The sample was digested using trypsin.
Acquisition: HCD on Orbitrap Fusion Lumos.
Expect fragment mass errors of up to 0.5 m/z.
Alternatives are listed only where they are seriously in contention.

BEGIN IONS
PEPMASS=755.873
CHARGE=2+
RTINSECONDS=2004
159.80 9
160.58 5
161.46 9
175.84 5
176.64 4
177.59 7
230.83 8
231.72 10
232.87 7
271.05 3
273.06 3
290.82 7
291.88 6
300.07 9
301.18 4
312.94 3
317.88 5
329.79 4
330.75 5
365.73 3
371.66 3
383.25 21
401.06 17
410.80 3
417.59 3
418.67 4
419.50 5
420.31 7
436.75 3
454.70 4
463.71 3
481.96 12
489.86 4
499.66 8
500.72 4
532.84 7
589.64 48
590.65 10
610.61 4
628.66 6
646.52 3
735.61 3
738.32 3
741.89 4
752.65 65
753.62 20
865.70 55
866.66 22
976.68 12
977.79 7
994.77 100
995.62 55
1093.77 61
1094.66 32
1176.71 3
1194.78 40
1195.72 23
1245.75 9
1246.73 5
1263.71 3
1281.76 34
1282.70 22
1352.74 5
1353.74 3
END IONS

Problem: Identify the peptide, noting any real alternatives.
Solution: TGASTVELYGLEDR
Probability: 0.99

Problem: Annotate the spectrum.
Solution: 994.77 y8, 752.65 y6, 1093.77 y9, 865.70 y7, 995.62 y8 iso1, 589.64 y5, 1194.78 y10, 1281.76 y11, 1094.66 y9 iso1, 1195.72 y10 iso1, 866.66 y7 iso1, 1282.70 y11 iso1, 753.62 y6 iso1, 976.68 y8-H2O, 590.65 y5 iso1, 499.66 b6-H2O, 628.66 b7-H2O, 419.50 y3, 500.72 b6-H2O iso1, 1263.71 y11-H2O, 646.52 b7, 1176.71 y10-H2O, 735.61 y6-NH3

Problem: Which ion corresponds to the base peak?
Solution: The peak at m/z 994.77 is assigned to y8, which represents the last 8 residues (ELYGLEDR), charge 1+.